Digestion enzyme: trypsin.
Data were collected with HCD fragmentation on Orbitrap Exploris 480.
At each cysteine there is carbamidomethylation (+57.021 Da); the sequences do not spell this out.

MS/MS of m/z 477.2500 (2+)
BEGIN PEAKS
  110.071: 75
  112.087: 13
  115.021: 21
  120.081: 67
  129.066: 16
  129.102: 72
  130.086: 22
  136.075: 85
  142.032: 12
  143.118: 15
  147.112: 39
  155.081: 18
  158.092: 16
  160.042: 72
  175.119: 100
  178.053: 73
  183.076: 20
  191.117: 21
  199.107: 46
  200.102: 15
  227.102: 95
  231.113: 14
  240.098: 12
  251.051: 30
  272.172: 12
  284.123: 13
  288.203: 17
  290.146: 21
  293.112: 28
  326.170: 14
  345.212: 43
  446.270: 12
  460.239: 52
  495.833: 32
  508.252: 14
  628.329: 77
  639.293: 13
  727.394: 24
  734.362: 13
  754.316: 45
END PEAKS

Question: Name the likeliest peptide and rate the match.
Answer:
  PEVPGEPTK (almost certain)

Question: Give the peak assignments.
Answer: 227.102: b_2+, 628.329: y_6+, 129.102: y_1-H2O+, 199.107: a_2+, 345.212: y_3+, 147.112: y_1+, 727.394: y_7+, 130.086: y_1-NH3+, 326.170: b_3+, 284.123: int PGE